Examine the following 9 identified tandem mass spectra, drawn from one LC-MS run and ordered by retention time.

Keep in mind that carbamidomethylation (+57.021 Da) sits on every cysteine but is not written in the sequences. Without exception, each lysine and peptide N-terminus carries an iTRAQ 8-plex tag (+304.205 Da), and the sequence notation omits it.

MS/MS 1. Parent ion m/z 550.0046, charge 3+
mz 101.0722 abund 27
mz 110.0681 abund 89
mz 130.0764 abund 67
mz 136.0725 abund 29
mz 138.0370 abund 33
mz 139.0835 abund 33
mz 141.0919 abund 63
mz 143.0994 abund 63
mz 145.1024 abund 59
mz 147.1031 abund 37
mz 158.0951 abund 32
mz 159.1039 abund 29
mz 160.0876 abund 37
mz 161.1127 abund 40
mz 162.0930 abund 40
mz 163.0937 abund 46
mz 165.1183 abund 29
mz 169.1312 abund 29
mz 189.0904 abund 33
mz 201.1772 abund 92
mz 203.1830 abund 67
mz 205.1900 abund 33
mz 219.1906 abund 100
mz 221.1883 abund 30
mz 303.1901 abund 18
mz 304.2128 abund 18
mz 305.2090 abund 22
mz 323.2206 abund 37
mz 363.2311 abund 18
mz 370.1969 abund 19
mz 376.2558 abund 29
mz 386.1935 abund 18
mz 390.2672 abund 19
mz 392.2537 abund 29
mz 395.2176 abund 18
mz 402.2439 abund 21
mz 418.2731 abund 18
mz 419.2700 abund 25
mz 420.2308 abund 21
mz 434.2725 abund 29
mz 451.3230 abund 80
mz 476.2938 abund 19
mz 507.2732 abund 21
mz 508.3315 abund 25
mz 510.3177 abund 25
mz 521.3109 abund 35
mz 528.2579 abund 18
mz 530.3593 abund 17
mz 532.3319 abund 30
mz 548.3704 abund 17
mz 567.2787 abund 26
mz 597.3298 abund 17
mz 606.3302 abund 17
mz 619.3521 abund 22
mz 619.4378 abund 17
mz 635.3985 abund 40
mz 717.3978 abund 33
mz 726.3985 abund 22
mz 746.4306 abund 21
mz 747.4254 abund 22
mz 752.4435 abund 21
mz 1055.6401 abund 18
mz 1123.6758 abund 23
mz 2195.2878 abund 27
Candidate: SDRAPIPVGK - good, 90%
Mass error: -0.6 ppm; Intensity explained: 13%; Measured neutral mass: 1646.992 Da; Stretches of unproven order: R3-P7
Ion assignments:
y1 451.3230
y2 508.3315
y3²⁺ 304.2128
b1 392.2537
b2 507.2732
b7²⁺ 521.3109
b4-NH3 717.3978
b8-NH3 1123.6758

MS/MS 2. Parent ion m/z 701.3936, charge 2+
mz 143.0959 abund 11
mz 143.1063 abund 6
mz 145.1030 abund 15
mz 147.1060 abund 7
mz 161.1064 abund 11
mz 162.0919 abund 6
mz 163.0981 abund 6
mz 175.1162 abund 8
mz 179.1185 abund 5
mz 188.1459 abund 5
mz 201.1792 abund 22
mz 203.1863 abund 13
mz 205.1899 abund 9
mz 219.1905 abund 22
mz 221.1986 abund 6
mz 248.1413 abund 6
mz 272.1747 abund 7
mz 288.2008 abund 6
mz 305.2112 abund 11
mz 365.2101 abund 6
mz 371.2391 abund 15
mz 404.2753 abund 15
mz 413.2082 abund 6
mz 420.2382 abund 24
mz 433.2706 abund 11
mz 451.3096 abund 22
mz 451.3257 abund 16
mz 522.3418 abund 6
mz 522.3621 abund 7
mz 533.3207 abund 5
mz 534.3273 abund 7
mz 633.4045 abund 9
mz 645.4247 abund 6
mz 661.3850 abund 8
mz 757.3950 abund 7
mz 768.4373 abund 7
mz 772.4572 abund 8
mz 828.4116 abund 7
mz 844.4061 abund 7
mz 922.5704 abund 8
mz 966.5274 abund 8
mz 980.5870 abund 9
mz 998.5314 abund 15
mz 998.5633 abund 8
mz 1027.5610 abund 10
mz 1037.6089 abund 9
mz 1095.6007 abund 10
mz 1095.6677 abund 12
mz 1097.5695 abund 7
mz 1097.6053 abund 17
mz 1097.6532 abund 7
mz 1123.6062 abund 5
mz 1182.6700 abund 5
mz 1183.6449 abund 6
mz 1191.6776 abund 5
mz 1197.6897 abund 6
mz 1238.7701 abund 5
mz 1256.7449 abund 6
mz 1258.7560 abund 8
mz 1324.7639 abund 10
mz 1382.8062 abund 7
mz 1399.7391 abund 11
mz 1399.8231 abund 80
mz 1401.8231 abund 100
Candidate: VGLASPSDVPR - good, 90%
Mass error: -14.5 ppm; Intensity explained: 12%; Measured neutral mass: 1400.773 Da; Stretches of unproven order: G2-L3, S5-D8
Ion assignments:
y1 175.1162
y2 272.1747
y3 371.2391
y7 757.3950
y8 828.4116
y10 998.5314
b1 404.2753
b4 645.4247
tag ion 305.2112

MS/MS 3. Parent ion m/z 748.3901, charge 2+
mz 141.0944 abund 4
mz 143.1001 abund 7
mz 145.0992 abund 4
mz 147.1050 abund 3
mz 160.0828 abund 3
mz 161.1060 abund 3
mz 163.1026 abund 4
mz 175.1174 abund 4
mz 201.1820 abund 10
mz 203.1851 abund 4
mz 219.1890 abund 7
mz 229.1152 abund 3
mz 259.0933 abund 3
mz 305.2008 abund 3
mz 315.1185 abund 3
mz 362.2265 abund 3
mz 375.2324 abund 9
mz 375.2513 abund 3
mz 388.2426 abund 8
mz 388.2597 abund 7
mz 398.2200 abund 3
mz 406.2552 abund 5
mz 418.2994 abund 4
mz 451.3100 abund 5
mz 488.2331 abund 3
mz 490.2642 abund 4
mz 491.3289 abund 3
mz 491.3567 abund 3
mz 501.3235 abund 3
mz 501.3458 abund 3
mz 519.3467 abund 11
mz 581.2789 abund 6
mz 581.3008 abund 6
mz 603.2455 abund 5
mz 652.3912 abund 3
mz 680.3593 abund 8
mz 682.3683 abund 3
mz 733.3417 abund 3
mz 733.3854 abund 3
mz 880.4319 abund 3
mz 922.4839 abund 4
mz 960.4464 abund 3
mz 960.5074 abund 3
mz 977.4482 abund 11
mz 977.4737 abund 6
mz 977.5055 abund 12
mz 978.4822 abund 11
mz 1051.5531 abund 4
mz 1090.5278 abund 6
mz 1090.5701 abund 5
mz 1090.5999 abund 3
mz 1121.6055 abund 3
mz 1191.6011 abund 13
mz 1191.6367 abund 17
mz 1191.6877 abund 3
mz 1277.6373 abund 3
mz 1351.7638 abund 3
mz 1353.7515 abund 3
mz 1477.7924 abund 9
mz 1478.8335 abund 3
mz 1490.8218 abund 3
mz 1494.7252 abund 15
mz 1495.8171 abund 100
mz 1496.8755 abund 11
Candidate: TLPFGGEDISR - good, 90%
Mass error: -22.0 ppm; Intensity explained: 36%; Measured neutral mass: 1494.766 Da; Stretches of unproven order: G5-E7, I9-S10
Ion assignments:
y1 175.1174
y3 375.2324
y4 490.2642
y7 733.3417
y8 880.4319
y9 977.4737
y10 1090.5701
b1 406.2552
b2 519.3467
y9-NH3 960.4464
a2 491.3567
p 1495.8171

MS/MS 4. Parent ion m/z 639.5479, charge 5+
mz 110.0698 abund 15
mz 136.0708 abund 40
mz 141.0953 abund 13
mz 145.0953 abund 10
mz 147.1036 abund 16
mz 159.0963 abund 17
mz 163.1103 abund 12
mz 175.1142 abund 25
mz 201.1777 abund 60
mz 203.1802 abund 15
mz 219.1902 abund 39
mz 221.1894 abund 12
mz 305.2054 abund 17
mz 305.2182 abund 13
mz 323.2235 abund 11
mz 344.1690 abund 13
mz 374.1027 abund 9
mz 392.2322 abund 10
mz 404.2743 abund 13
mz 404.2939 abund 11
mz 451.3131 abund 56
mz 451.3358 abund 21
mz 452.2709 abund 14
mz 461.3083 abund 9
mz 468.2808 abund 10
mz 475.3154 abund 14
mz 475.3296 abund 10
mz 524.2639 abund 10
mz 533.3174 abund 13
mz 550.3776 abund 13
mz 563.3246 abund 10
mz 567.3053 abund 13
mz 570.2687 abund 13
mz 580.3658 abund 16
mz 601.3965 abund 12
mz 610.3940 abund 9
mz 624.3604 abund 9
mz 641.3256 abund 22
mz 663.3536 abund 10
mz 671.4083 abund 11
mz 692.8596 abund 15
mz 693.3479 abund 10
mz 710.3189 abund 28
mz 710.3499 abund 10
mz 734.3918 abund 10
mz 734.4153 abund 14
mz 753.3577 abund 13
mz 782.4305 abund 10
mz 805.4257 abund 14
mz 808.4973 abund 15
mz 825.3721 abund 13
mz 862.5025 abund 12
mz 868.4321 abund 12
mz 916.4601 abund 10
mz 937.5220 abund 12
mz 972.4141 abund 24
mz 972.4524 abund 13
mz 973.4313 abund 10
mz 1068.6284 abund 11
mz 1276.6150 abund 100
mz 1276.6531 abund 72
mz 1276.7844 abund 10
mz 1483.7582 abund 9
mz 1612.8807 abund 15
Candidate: VAYVAEEPAPAKPSFNDQGYK - good, 90%
Mass error: -6.0 ppm; Intensity explained: 12%; Taxon: Arachis hypogaea; Measured neutral mass: 3192.703 Da; Stretches of unproven order: Y3-A5, E7-Q18, G19-Y20
Ion assignments:
y1 451.3131
y3 671.4083
b1 404.2743
b2 475.3154
b5 808.4973
b6 937.5220
y4-NH3 782.4305
a3 610.3940

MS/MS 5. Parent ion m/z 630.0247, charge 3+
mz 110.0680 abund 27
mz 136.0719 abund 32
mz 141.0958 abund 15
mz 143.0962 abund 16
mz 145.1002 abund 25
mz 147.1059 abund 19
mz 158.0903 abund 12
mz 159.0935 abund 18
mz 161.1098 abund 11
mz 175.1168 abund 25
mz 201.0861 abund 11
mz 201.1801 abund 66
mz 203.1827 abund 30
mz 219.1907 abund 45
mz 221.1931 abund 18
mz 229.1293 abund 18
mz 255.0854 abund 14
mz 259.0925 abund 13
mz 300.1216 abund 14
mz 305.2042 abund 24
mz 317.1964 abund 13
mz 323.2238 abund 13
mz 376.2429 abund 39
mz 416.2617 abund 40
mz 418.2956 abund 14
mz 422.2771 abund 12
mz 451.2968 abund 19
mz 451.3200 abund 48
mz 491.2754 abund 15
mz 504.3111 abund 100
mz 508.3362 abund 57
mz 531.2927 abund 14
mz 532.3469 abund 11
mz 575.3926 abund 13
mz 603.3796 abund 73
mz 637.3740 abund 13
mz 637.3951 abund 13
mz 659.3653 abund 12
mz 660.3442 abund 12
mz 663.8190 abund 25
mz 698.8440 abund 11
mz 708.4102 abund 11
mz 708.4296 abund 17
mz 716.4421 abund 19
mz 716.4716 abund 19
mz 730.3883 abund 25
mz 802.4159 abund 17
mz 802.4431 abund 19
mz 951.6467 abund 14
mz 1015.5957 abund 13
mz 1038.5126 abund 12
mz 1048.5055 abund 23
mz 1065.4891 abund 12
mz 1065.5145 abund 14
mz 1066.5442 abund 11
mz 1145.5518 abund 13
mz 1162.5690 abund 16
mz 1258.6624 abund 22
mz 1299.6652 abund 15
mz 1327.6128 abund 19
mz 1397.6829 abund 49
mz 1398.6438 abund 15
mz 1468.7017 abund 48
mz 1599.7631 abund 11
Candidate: AQVITESFAEGK - firm, 99%
Mass error: -2.1 ppm; Intensity explained: 26%; Measured neutral mass: 1887.052 Da; Stretches of unproven order: T5-F8
Ion assignments:
y1 451.3200
y2 508.3362
y3 637.3740
y4 708.4102
b1 376.2429
b2 504.3111
b3 603.3796
b4 716.4716
a3 575.3926
Apparently also in the isolation window: ADRDESSPYAAMLAAQDVAAR [z=4] - y1 175.1168, y4 416.2617, b2 491.2754, y7 730.3883, b7 1065.5145, b8 1162.5690

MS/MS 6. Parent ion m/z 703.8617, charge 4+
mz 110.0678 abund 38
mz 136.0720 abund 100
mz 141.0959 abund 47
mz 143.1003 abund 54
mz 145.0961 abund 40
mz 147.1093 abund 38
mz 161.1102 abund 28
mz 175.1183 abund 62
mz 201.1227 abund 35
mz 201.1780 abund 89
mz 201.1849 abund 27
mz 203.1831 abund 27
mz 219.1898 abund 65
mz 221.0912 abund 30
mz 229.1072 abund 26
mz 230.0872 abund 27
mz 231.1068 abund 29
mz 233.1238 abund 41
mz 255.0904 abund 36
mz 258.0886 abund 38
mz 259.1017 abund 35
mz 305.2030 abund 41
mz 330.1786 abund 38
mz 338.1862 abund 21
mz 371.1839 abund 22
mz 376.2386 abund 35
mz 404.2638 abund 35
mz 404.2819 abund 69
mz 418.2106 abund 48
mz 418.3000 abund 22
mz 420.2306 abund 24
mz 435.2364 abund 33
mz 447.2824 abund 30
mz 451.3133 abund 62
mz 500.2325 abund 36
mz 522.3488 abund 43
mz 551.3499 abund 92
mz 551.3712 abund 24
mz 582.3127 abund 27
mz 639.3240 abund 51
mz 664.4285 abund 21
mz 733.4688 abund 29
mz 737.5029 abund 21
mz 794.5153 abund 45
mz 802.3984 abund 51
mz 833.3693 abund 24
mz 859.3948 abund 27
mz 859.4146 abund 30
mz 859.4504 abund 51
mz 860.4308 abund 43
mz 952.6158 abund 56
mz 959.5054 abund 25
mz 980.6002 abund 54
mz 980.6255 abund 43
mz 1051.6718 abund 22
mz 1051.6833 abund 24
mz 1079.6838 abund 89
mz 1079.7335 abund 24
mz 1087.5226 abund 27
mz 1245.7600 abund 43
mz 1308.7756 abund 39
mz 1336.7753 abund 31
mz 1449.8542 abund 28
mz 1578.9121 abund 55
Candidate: KGWVPCLEFEVGYGFPYR - firm, 99%
Mass error: -17.4 ppm; Intensity explained: 28%; Taxon: Arachis hypogaea; Measured neutral mass: 2811.418 Da; Stretches of unproven order: G2-W3, P5-C6, E10-V11
Ion assignments:
y1 175.1183
y2 338.1862
y3 435.2364
y4 582.3127
y5 639.3240
y6 802.3984
y7 859.4146
y9 1087.5226
b1 737.5029
b3 980.6255
b4 1079.6838
b6 1336.7753
b7 1449.8542
b8 1578.9121
y3-NH3 418.2106
a3 952.6158
a6 1308.7756

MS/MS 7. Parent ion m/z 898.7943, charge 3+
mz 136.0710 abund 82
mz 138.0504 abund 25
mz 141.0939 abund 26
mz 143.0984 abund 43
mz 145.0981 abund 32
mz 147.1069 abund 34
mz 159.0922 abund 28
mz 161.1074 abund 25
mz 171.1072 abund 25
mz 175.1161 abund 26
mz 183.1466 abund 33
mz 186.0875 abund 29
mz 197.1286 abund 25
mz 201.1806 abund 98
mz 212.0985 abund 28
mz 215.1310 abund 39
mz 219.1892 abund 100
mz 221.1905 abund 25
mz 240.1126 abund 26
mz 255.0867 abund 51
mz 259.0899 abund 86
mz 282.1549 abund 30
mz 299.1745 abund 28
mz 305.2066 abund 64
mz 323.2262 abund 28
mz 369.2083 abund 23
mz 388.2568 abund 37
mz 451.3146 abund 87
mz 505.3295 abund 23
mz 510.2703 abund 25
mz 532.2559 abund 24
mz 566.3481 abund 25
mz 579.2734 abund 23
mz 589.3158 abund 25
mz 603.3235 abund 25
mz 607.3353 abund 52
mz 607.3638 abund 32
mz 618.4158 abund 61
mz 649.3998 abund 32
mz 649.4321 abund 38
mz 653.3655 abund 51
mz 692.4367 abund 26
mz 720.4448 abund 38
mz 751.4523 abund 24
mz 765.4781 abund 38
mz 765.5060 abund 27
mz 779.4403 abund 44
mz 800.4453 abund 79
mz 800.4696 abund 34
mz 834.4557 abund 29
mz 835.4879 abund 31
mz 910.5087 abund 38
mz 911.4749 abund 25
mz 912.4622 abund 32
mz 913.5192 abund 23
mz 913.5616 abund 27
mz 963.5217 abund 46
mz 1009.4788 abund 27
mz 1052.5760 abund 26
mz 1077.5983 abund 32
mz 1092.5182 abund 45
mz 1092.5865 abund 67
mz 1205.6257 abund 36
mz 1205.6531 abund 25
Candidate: TSNLNEELGQVEYIFSDK - firm, 99%
Mass error: -14.8 ppm; Intensity explained: 20%; Measured neutral mass: 2693.361 Da; Stretches of unproven order: T1-N3, L4-N5, E7-L8, G9-V11, E12-Y13
Ion assignments:
y1 451.3146
y2 566.3481
y3 653.3655
y4 800.4453
y5 913.5192
y7²⁺ 603.3235
b3 607.3353
b5 834.4557
b6 963.5217
b8 1205.6257
b3-H2O 589.3158

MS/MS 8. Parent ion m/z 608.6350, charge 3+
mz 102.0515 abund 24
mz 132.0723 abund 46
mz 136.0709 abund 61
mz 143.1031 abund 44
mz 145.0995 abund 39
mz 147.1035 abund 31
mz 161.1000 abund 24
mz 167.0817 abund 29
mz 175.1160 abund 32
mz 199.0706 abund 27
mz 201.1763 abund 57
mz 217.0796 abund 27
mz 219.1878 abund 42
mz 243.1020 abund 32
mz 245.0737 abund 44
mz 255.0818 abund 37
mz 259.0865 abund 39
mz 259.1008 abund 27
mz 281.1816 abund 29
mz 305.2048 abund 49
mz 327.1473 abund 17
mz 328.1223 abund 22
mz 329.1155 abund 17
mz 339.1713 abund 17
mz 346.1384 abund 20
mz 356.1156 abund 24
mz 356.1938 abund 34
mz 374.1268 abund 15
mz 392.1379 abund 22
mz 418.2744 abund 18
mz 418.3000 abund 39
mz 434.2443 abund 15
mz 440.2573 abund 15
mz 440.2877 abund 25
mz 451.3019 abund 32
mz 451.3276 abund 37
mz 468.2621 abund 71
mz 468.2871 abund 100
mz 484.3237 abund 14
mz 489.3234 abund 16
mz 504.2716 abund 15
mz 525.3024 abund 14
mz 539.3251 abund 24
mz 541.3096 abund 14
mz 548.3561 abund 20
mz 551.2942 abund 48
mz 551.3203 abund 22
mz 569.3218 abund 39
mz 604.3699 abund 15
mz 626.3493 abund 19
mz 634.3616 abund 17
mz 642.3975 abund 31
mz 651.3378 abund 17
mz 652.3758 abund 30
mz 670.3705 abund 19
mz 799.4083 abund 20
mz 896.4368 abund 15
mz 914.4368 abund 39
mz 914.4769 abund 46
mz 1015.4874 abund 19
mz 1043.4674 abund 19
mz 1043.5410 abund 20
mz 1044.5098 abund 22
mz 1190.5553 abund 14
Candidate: YTTEDEFLNQFI - good, 90%
Mass error: -5.5 ppm; Intensity explained: 13%; Measured neutral mass: 1822.883 Da; Stretches of unproven order: Y1-T2, L8-I12
Ion assignments:
y5 634.3616
b2 569.3218
b3 670.3705
b4 799.4083
b5 914.4368
b6 1043.4674
b7 1190.5553
b2-H2O 551.3203
b5-H2O 896.4368
a1 440.2877
a6 1015.4874

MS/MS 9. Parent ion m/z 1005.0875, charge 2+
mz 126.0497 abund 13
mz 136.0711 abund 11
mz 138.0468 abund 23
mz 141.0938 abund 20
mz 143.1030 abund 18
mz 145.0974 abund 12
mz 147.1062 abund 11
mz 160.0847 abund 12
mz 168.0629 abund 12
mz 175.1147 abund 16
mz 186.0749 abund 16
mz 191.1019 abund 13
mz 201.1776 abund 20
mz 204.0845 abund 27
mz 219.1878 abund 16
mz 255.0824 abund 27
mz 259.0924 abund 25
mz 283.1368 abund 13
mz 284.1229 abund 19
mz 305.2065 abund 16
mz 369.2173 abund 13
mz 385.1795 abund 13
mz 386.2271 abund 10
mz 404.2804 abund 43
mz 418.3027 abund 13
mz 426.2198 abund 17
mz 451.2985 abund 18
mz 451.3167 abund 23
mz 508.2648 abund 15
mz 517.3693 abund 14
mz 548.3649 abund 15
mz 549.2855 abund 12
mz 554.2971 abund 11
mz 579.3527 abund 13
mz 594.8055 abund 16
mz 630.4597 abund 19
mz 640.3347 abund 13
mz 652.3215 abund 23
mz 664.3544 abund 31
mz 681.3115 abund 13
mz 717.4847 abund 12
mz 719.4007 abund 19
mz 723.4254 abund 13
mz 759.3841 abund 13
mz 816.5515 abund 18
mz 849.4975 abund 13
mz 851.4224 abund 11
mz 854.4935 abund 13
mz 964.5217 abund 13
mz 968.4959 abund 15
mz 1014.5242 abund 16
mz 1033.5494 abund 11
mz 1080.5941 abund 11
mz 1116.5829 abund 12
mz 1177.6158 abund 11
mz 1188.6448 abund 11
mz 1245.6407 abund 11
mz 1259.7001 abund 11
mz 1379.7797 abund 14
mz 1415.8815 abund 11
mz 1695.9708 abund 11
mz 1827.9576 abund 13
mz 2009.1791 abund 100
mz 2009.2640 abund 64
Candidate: VLLSVLDELQGSK - good, 90%
Mass error: -21.2 ppm; Intensity explained: 15%; Measured neutral mass: 2008.160 Da; Stretches of unproven order: D7-L9, Q10-S12
Ion assignments:
y1 451.3167
y4 723.4254
y7 1080.5941
y10 1379.7797
b1 404.2804
b2 517.3693
b3 630.4597
b4 717.4847
b5 816.5515

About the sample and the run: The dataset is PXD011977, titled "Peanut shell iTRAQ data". The sample analysed here came from Arachis hypogaea. The sample: run type: fraction series; material: shell; extract: high-pH reversed-phase peptide fraction; itraq channels: mixed treatment conditions. Proteins were cut into peptides with trypsin. Source instrument: TripleTOF 5600.